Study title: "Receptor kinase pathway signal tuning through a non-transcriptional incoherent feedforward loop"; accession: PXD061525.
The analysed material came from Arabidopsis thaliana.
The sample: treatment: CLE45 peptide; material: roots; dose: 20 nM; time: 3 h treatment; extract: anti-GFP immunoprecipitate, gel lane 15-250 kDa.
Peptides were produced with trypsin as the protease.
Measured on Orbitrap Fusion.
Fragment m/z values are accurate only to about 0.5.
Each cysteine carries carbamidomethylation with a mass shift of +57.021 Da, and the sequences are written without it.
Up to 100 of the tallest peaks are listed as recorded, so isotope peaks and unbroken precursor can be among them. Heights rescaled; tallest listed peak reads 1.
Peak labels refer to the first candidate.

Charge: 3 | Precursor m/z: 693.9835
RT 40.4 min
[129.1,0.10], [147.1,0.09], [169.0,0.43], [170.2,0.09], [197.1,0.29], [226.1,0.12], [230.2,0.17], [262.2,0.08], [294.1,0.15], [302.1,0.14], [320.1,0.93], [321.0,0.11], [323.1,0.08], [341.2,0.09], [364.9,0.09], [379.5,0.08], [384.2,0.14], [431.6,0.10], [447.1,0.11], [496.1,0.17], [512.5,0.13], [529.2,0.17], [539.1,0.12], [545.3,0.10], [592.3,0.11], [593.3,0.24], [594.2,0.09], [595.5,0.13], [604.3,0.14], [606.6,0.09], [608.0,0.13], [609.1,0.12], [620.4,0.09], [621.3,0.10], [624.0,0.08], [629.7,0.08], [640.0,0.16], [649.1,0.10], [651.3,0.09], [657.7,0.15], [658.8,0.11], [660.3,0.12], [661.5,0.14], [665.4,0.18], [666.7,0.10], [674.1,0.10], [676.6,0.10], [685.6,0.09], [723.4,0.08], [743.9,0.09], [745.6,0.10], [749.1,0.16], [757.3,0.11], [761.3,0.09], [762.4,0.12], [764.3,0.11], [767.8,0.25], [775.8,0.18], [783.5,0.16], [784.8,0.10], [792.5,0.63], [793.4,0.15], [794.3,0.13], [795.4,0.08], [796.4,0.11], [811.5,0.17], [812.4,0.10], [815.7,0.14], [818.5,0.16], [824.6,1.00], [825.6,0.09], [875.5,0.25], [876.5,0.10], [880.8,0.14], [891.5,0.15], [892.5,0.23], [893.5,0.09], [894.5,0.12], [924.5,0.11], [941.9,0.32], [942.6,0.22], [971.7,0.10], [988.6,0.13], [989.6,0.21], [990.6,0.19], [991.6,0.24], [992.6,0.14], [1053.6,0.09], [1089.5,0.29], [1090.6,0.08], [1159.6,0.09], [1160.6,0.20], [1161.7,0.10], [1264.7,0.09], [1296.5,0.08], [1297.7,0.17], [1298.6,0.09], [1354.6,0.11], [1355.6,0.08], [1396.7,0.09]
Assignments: 147.1 y1, 294.1 y2, 496.1 y4, 593.3 y5, 818.5 y7, 875.5 y8, 988.6 y9, 1264.7 y11, 775.8 y14++, 824.6 y15++, 320.1 b3, 792.5 b15++, 129.1 y1-H2O, 302.1 b3-H2O, 594.2 y5 iso1, 876.5 y8 iso1
ID: DGM[+15.9949]LPNGDFELGPKPSDM[+15.9949]K, near certain, 99%
Formula: C88H138N22O32S2
Calculated mass: 2078.9289 Da
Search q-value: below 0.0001
Stretches of unproven order: D1-M3, N6-D8, F9-E10, P13-K14, S16-D17